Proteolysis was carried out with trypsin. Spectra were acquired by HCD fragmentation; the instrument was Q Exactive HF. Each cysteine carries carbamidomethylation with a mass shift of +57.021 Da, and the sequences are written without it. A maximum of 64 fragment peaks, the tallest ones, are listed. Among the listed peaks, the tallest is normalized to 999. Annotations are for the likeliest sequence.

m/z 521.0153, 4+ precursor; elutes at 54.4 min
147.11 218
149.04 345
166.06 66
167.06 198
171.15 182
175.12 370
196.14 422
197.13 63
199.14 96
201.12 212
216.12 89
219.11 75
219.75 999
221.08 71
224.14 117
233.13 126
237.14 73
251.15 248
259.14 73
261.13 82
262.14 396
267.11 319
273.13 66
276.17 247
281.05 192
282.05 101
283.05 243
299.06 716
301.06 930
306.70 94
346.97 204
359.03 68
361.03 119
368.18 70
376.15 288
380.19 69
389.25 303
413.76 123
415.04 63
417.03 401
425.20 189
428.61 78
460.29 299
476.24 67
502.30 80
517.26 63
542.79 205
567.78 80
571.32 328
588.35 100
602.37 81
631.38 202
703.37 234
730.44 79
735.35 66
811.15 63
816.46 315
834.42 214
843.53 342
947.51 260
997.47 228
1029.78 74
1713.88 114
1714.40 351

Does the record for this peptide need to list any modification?
No, nothing to report.

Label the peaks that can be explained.
175.12 -> y1, 251.15 -> b2, 259.14 -> y2-NH3, 276.17 -> y2, 368.18 -> b6^2, 380.19 -> b3, 389.25 -> y3, 460.29 -> y4, 517.26 -> b4, 542.79 -> b9^2, 567.78 -> y9^2, 571.32 -> y5-NH3, 588.35 -> y5, 703.37 -> y6, 735.35 -> b6, 834.42 -> y7, 947.51 -> b8, 997.47 -> y8

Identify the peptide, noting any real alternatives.
LHEHAFLVHYMDQAITR, firm, 99%

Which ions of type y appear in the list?
y1, y2, y3, y4, y5, y6, y7, y8 and y9.

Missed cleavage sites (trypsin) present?
None present.